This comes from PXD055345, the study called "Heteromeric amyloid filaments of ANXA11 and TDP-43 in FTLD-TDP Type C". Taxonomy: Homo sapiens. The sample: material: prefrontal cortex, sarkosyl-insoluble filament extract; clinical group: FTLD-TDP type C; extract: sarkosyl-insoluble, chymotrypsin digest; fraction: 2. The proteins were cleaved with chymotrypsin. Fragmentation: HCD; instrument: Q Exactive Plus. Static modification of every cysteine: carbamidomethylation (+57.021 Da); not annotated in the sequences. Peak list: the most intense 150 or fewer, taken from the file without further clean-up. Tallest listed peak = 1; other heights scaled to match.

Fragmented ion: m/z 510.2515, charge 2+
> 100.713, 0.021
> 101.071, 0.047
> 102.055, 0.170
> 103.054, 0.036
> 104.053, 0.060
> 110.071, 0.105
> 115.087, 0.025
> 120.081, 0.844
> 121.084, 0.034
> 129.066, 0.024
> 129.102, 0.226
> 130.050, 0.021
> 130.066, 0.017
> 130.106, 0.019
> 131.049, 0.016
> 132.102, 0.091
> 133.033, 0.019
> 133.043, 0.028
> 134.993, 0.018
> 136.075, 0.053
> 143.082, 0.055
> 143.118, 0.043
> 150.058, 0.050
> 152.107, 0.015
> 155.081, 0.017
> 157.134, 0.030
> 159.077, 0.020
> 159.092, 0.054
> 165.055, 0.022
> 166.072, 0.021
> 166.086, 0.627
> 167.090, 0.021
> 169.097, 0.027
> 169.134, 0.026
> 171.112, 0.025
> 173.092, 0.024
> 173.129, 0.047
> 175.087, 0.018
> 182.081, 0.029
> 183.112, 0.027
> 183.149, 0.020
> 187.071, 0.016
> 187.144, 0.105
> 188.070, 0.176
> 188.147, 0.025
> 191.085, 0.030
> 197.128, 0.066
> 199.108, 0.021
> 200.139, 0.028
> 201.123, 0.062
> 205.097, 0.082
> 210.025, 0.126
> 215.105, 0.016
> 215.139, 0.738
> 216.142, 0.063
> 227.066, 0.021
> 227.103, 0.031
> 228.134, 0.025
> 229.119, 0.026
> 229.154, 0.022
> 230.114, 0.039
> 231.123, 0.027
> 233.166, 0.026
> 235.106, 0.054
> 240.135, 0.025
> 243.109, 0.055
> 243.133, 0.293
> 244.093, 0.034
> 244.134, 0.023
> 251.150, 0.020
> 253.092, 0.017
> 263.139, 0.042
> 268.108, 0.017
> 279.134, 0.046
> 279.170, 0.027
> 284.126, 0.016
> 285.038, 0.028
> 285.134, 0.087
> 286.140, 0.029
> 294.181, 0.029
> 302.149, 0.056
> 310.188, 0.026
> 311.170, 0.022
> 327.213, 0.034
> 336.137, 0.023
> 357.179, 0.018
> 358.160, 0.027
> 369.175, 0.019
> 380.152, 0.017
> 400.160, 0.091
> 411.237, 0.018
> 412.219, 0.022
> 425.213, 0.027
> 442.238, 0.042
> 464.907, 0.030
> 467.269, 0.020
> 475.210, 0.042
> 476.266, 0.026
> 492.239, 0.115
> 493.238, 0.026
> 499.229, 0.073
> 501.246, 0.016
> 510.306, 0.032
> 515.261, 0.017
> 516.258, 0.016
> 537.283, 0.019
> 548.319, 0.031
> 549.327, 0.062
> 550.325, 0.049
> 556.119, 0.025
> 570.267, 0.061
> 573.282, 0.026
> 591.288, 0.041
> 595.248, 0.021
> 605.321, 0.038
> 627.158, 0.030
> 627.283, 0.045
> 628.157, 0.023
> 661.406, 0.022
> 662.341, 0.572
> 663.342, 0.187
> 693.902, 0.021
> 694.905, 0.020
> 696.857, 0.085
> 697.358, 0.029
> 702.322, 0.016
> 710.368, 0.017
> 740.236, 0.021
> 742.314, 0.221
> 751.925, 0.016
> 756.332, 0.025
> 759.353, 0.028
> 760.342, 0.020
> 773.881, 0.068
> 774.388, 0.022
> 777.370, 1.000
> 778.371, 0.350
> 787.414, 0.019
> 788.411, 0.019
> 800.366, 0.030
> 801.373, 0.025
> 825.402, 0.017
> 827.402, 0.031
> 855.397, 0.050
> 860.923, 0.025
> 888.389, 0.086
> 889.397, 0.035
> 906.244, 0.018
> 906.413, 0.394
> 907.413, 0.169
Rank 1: LEDGIRMW
How sure: 0.99
Molecular formula: C45H70N12O13S; Calculated monoisotopic mass: 1018.4906 Da; Precursor mass error: -2.1 ppm; Explained intensity: 43%; Bond coverage: 7 of 7; Taxon: Homo sapiens
Fragment ions: 205.10 y1, 336.14 y2, 492.24 y3, 605.32 y4, 662.34 y5, 777.37 y6, 906.41 y7, 243.13 b2, 358.16 b3, 475.21 y3-NH3, 759.35 y6-H2O, 760.34 y6-NH3, 215.14 a2, 501.25 p-H2O++, 286.14 int. DGI, 327.21 int. GIR, 442.24 int. DGIR, 102.06 imm. E, 104.05 imm. M, 159.09 imm. W, 216.14 a2 iso1, 244.13 b2 iso1, 493.24 y3 iso1, 663.34 y5 iso1, 778.37 y6 iso1, 907.41 y7 iso1